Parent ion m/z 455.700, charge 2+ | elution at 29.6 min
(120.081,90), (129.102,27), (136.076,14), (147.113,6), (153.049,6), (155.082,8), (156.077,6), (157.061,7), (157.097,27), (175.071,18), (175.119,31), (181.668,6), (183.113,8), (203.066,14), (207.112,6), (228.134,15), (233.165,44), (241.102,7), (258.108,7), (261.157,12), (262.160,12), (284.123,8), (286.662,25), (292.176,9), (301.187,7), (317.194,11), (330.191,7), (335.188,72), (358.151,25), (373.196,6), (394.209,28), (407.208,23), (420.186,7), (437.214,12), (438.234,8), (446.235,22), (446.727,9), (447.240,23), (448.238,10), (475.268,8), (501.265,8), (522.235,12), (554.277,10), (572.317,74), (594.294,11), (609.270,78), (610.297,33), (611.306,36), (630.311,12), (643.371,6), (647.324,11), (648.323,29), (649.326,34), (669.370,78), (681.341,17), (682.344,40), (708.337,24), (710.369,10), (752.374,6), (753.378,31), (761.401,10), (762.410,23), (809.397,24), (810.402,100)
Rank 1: DSVSDTMR (very likely, 90%)
Molecular formula: C34H59N11O16S
Monoisotopic mass: 909.3862 Da
Share of listed intensity explained: 15%
Bonds covered: 5 of 7
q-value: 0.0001
Taxon: Mycobacterium tuberculosis
Neutral mass: 909.385 Da
Matched peaks: 175.071: a2; 175.119: y1; 203.066: b2; 284.123: b3-H2O; 407.208: y3; 522.235: y4; 609.270: y5; 708.337: y6

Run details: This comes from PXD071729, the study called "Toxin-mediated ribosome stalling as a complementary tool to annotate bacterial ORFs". The sample is from Mycobacterium tuberculosis H37Rv. Proteolytic enzyme: trypsin. Spectrometer: Orbitrap Eclipse.